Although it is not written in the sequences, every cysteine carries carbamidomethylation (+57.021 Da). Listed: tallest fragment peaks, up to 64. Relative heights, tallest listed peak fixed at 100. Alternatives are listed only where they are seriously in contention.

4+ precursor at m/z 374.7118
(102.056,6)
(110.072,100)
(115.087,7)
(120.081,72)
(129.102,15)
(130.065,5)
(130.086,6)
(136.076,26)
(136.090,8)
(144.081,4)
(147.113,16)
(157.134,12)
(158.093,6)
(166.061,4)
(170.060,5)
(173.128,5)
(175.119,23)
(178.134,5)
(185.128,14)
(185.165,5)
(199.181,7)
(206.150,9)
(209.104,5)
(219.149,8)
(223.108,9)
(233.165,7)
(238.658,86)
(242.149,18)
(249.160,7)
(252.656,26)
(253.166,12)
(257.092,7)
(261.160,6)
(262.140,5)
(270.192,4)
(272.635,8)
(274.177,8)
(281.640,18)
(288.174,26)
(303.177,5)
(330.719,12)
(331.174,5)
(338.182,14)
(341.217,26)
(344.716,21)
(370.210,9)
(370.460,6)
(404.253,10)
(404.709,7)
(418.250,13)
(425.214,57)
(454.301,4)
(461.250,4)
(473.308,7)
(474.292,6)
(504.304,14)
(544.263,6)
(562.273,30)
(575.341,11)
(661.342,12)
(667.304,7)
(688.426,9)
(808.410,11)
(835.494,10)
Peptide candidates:
  IRPHALFVHSYR, near certain, 99%
Mods: none; Formula: C70H106N22O15; Precursor mass error: -1.8 ppm; Intensity explained: 64%; Cleavages seen: 9 of 11; Residues whose order the peaks leave open: I1-R2, P3-H4
Peaks accounted for: immonium H (110.07) | immonium F (120.08) | immonium Y (136.08) | internal AL-28 (157.13) | y1-17 (158.09) | y1 (175.12) | internal AL (185.13) | internal HA (209.10) | internal LF-28 (233.17) | b4(2+) (252.66) | b2-17 (253.17) | internal LF (261.16) | b2 (270.19) | y4-18(2+) (272.64) | y4(2+) (281.64) | b5(2+) (288.17) | y5(2+) (331.17) | y2 (338.18) | b6(2+) (344.72) | p-18(4+) (370.21) | p-17(4+) (370.46) | y6(2+) (404.71) | b7(2+) (418.25) | y3 (425.21) | y7(2+) (461.25) | b4 (504.30) | y4-18 (544.26) | y4 (562.27) | b5 (575.34) | y5 (661.34) | b6 (688.43) | y6 (808.41) | b7 (835.49)

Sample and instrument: Source species: Homo sapiens. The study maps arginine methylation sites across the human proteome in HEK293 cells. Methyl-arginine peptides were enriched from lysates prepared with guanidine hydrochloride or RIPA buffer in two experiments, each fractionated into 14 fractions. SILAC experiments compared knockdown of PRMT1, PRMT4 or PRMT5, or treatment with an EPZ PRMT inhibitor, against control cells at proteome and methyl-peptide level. Recorded for this sample: strain: HEK293; material: cells; method: SILAC labelling; fraction: 13. Fragmentation mode: HCD.